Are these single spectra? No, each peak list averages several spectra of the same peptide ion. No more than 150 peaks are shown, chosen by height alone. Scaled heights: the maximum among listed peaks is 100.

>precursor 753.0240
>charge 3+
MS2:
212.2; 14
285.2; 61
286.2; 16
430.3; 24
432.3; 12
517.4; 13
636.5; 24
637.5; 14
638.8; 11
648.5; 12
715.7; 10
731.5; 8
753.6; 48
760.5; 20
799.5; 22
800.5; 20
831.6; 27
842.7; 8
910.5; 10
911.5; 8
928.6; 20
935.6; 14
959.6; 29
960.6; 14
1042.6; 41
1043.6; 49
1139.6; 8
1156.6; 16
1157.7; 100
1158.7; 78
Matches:
#1 HFYWDDVHPTQAAWAAVSR 0.90
Modified residues: none
Chemical formula: C105H141N29O28
Theoretical neutral mass: 2256.0501 Da
Stretches of unproven order: H1-F2, Y3-H8, P9-T10, A13-A15, A16-R19
Fragment ions:
| m/z | ion |
|---|---|
| 285.2 | b2 |
| 430.3 | b3-H2O |
| 432.3 | y4 |
| 731.5 | b5-H2O |
| 760.5 | y7 |
| 831.6 | y8 |
| 935.6 | a7 |
| 959.6 | y9 |
| 960.6 | y9 M+1 |
| 1043.6 | y10-NH3 |
| 1139.6 | y11-H2O |
| 1157.7 | y11 |
| 1158.7 | y11 M+1 |

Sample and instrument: The origin of the sample is Zea mays. Peptide fragmentation: HCD. Fragment masses are of low resolution, good to about 0.5 m/z.